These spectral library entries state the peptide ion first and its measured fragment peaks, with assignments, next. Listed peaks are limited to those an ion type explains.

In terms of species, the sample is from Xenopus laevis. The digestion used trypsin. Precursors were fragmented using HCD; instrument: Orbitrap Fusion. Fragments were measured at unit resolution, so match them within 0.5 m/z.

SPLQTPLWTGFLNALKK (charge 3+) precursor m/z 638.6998
129.06 64 y1-H2O
130.05 93 y1-NH3
147.13 58 y1
157.10 55 a2
159.12 100 immonium W
185.08 71 b2
388.29 23 y3
445.98 29 y8(2+)
527.21 32 b5
573.30 31 y5
589.63 34 y10(2+)
668.41 43 y6-H2O
694.75 34 y12(2+)
719.37 29 b7-H2O or b13-H2O(2+)
737.41 26 b7
745.24 27 y13(2+)
809.35 25 y14(2+)
865.40 87 y15(2+)
890.62 52 y8
991.57 31 y9
992.50 25 y9 iso1
1081.57 15 b10
1177.77 11 y10
1616.95 3 y14
Certainty: firm

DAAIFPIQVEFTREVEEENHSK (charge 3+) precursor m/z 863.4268
129.09 27 y1-H2O
159.10 13 a2
187.13 28 b2
258.04 63 b3
343.15 10 a4
371.16 15 y3 or b4
485.30 7 y4
518.20 5 b5
740.04 12 y18(3+)
743.34 7 y6
752.95 8 y12(2+)
817.18 13 y13(2+)
866.69 9 y14(2+)
937.48 8 b9-H2O
971.69 14 y8
987.53 11 y16(2+)
1027.25 30 y17-H2O(2+)
1036.18 96 y17(2+)
1109.72 100 y18(2+) or b19(2+)
1165.90 13 y19(2+)
1202.04 10 y20(2+)
Certainty: firm

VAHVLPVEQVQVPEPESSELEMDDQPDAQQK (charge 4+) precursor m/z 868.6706
129.06 51 y1-H2O
147.11 27 y1
308.26 21 b3
309.32 26 b6(2+)
407.23 28 b4
423.31 35 b8(2+)
474.20 41 y4
487.28 79 b9(2+)
520.28 57 b5
521.39 27 b5 iso1
650.47 28 b12(2+)
686.33 96 y6
687.34 45 y6 iso1
716.46 28 b7
797.31 35 y7-NH3
845.43 38 b8
929.48 27 y8
954.50 29 b18-H2O(2+)
973.50 100 b9
974.54 64 b9 iso1
1044.49 45 y9
1072.47 43 b10
1087.07 58 y19(2+)
1136.86 21 y20(2+)
1175.42 33 y10
1176.48 23 y10 iso1
1200.67 32 b11 or y21(2+)
1299.77 51 b12
1300.71 31 b12 iso1
1304.55 36 y11
1305.51 17 y11 iso1
1525.78 11 b14
1528.65 6 y13-H2O
Certainty: firm

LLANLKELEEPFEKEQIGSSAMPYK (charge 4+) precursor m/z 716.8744
129.09 73 y1-H2O
136.07 40 immonium Y
147.08 36 y1
199.28 100 a2
227.19 56 b2
407.21 70 y3
538.22 37 y4
670.26 58 y12(2+)
782.31 38 b7
840.33 66 y8
856.61 95 y15(2+) or y22(3+)
956.80 69 b16(2+)
1042.24 34 y18(2+)
1106.57 26 y19(2+)
1119.67 22 b20-H2O(2+)
1210.50 24 y11
1526.68 3 b13
1712.03 2 y15
Certainty: firm